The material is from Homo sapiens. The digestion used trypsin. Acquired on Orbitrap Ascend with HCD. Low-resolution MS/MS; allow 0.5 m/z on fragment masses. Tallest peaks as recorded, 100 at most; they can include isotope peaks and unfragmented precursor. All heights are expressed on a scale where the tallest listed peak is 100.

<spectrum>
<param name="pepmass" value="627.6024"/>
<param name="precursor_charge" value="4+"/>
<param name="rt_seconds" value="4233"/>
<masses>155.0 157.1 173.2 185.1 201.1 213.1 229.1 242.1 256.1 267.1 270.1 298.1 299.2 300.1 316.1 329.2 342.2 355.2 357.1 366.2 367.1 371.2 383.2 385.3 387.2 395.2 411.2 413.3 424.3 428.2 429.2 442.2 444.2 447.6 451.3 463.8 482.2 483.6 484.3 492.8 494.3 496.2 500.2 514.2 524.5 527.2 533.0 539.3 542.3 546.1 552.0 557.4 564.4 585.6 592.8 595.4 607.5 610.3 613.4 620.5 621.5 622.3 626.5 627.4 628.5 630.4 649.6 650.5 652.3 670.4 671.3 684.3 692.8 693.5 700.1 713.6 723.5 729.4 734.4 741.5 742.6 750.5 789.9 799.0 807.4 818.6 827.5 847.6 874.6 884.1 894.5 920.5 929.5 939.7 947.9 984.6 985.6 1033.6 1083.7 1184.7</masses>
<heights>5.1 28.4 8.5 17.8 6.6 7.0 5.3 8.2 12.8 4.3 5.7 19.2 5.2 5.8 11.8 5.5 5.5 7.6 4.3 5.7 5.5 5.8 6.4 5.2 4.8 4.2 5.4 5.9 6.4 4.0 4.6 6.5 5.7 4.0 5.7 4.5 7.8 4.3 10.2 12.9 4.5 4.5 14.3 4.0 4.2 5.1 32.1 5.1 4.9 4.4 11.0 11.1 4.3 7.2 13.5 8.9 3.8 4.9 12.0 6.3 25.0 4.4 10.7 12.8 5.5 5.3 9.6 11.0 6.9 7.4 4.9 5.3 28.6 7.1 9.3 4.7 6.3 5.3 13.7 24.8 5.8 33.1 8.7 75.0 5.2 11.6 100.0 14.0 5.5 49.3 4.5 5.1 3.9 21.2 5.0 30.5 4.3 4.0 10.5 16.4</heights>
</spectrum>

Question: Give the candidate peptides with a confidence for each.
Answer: ALLDSLQLGPDSLTVHLIHEVTK[+8.0142]
Posterior probability: 0.99
Other possibilities: n/a

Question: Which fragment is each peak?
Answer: 155.0 is y1, 157.1 is a2, 185.1 is b2, 256.1 is y2, 298.1 is b3, 355.2 is y3, 413.3 is b4, 484.3 is y4, 492.8 is y8 2+, 500.2 is b5, 533.0 is y14 3+, 552.0 is y15 3+, 592.8 is y10 2+, 595.4 is b6-H2O, 613.4 is b6, 621.5 is y5, 622.3 is y5 isotope, 649.6 is y11 2+, 692.8 is y12 2+, 734.4 is y6, 741.5 is b7, 742.6 is b7 isotope, 750.5 is y13 2+, 789.9 is y14-H2O 2+, 799.0 is y14 2+, 818.6 is y15-H2O 2+, 827.5 is y15 2+, 847.6 is y7, 884.1 is y16 2+, 894.5 is b9-NH3, 984.6 is y8, 985.6 is y8 isotope, 1083.7 is y9, 1184.7 is y10

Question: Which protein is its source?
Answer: Neutral alpha-glucosidase AB (GANAB, Q14697), residues 62 to 84.

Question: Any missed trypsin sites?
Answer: The peptide contains none.

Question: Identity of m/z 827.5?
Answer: m/z 827.5 represents y15 2+, namely the last 15 residues (GPDSLTVHLIHEVTK), charge 2+.

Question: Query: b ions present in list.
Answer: b2, b3, b4, b5, b6 and b7.